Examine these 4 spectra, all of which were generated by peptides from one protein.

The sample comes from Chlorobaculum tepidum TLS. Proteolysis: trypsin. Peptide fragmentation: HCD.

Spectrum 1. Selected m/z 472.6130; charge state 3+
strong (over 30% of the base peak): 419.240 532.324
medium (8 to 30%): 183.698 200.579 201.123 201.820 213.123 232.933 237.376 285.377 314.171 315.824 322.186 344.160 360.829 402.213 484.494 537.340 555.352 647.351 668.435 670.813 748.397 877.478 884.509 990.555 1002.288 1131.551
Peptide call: KILAELTDLPFR, almost certain
Peak labels: LAE internal at 314.17 | y2 at 322.19 | y3-NH3 at 402.21 | y3 at 419.24 | y4 at 532.32 | b5-H2O at 537.34 | b5 at 555.35 | y5 at 647.35 | b6 at 668.44 | y6 at 748.40 | b8 at 884.51

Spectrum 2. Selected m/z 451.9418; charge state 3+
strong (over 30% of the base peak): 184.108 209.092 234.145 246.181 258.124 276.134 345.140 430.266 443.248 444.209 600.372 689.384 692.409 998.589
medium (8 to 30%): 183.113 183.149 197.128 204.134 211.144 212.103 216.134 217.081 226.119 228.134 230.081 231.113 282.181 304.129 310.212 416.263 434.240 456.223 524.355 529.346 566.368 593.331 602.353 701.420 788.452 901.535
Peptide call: LNKPLVSEQVVK, almost certain
Peak labels: b2 at 228.13 | y2 at 246.18 | PLV internal at 310.21 | SEQ internal at 345.14 | VSEQ internal at 444.21 | b5 at 566.37 | y5 at 602.35 | y6 at 689.38 | y7 at 788.45 | y8 at 901.54 | y9 at 998.59

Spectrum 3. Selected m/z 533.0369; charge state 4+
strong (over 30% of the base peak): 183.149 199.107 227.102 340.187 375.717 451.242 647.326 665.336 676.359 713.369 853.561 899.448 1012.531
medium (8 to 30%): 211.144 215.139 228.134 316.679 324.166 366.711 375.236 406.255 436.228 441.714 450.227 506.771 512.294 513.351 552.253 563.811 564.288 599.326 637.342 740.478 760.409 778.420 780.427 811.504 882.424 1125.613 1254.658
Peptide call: LNAHQTIPEILWNSHSLR, almost certain
Peak labels: IP-CO internal at 183.15 | PE-CO internal at 199.11 | IP internal at 211.14 | TI internal at 215.14 | PE internal at 227.10 | b2 at 228.13 | b6-H2O(2+) at 324.17 | IPE internal at 340.19 | y3 at 375.24 | b4 at 436.23 | y7-NH3(2+) at 441.71 | y7(2+) at 450.23 | y11(3+) at 451.24 | y8(2+) at 506.77 | y4 at 512.29 | b5 at 564.29 | y5 at 599.33 | a6 at 637.34 | b6-H2O at 647.33 | b6 at 665.34 | y11(2+) at 676.36 | y6 at 713.37 | b7-H2O at 760.41 | b7 at 778.42 | y7-NH3 at 882.42 | y7 at 899.45 | y8 at 1012.53 | y9 at 1125.61 | y10 at 1254.66

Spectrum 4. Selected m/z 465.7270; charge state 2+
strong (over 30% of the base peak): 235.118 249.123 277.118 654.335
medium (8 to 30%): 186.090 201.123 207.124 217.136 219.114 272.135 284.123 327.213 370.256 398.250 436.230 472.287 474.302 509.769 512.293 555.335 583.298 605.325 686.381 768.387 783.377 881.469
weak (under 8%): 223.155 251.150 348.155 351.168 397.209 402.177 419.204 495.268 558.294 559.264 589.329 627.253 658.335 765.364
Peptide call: FEAFFNR, almost certain
Peak labels: AF internal at 219.11 | a2 at 249.12 | y2-NH3 at 272.14 | b2 at 277.12 | b3 at 348.16 | y3-NH3 at 419.20 | y3 at 436.23 | y4 at 583.30 | y5 at 654.34 | y6-H2O at 765.36 | y6 at 783.38
Likely also present: RLGANAYPHLYGGSSGLK, charge 4, m/z 466.00; its peaks: b3 at 327.21 | b4 at 398.25 | b5 at 512.29 | y7 at 605.33 | y8 at 768.39 | y9 at 881.47

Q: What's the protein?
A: alanine dehydrogenase (CT0650, Q8KEN6).

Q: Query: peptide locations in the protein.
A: FEAFFNR (210-216), LNKPLVSEQVVK (248-259), LNAHQTIPEILWNSHSLR (327-344), KILAELTDLPFR (357-368).

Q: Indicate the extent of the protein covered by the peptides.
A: 13% coverage, from 49 of 377 residues.